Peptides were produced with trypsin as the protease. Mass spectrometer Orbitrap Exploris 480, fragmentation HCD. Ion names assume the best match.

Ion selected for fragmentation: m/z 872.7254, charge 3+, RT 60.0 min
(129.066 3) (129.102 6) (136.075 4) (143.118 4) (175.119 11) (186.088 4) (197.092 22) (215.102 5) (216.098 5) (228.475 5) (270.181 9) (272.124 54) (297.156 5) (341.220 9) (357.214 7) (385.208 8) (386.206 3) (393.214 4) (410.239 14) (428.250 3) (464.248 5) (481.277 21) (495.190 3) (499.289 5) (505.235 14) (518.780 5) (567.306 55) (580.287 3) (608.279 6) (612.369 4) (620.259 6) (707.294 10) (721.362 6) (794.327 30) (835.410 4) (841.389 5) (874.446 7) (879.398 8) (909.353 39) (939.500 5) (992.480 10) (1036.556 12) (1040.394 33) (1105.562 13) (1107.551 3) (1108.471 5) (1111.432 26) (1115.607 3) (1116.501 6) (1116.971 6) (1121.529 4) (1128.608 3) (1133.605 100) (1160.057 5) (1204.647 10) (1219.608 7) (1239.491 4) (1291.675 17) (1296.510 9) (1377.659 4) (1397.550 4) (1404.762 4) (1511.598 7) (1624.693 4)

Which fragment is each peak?
129.066,internal AG
175.119,y1
186.088,internal NA
197.092,b2-H2O
215.102,b2
216.098,internal NT
272.124,b3
357.214,a4
385.208,b4
505.235,y4
620.259,y5
707.294,y6
794.327,y7
879.398,b9
909.353,y8
992.480,b10
1040.394,y9
1105.562,b11
1111.432,y10
1219.608,b12
1239.491,y11
1296.510,y12
1377.659,b14
1397.550,y13
1511.598,y14
1624.693,y15

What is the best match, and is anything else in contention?
[+42.0106]-TAGINADGHLINTGQAMDSSDNSER (prob. 0.99)
Likely also present: GVLALSAPPGPATAGAAAPR (2+, m/z 872.99): b3 270.181, b4 341.220, b7 612.369, y11 939.500, y12 1036.556, y13 1133.605, y14 1204.647, y15 1291.675, y16 1404.762